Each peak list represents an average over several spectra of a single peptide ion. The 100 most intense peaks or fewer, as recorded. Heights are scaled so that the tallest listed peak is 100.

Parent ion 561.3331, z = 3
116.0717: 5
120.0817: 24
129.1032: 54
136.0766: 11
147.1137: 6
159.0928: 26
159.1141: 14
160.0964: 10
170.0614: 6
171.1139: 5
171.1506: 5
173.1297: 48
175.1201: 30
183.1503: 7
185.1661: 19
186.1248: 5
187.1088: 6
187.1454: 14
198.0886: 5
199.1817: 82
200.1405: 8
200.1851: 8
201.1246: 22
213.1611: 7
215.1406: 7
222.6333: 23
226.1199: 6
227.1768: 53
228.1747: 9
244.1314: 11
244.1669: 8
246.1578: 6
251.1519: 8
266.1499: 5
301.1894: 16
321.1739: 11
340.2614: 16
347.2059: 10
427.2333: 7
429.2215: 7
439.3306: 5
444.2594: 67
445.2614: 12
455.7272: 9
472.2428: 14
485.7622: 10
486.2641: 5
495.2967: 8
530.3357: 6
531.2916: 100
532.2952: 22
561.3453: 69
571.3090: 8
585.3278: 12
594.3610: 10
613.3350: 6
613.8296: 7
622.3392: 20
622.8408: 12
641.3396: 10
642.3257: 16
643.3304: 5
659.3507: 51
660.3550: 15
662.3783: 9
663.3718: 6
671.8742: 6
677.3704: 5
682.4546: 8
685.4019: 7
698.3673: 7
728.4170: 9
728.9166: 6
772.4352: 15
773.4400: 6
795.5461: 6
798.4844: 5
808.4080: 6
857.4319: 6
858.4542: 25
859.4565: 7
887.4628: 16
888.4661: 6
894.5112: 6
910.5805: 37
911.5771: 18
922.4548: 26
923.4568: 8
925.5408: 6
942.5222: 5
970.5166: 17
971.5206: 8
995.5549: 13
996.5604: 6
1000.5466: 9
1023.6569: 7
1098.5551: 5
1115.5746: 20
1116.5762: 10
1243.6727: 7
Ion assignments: 175.1201: y1 +R | 246.1578: y2 +A | 347.2059: y3 +T | 444.2594: y4 +P | 222.6333: y4^2 | 531.2916: y5 +S | 266.1499: y5^2 | 659.3507: y6 +Q | 772.4352: y7 +I | 887.4628: y8 +D | 1000.5466: y9 +I | 1115.5746: y10 +D | 1243.6727: y11 +K | 622.3392: y11^2 | 671.8742: y12^2 +V | 728.4170: y13^2 +L | 227.1768: b2 +LL | 340.2614: b3 +L | 439.3306: b4 +V | 682.4546: b6 +KD | 795.5461: b7 +I | 1023.6569: b9 +DI | 427.2333: y4-17 | 641.3396: y6-18 | 642.3257: y6-17 | 321.1739: y6-18^2 | 1098.5551: y10-17 | 613.3350: y11-18^2 | 613.8296: y11-17^2 | 199.1817: a2 | 561.3453: precursor^3 | 185.1661: LV-28 internal | 213.1611: LV internal | 228.1747: VK internal | 244.1314: KD internal | 472.2428: KDID internal | 200.1851: a2 13C | 445.2614: y4 13C | 532.2952: y5 13C | 622.8408: y11^2 13C | 643.3304: y6-17 13C | 660.3550: y6 13C | 728.9166: y13^2 13C | 773.4400: y7 13C | 888.4661: y8 13C | 1116.5762: y10 13C
Proposed peptides:
1. LLLVKDIDIQSPTAR	firm, 99%
Modifications: none; Formula: C75H132N20O23; Calculated mass: 1680.9774 Da; Matched intensity: 58%; Bond coverage: 13 of 14; Source protein: Elongation factor P-like protein (yeiP, P0A6N8); Protein's organism: Escherichia coli; Order not shown by the fragments: none

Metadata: Sample source (organism): Escherichia coli. Fragmentation was done with HCD.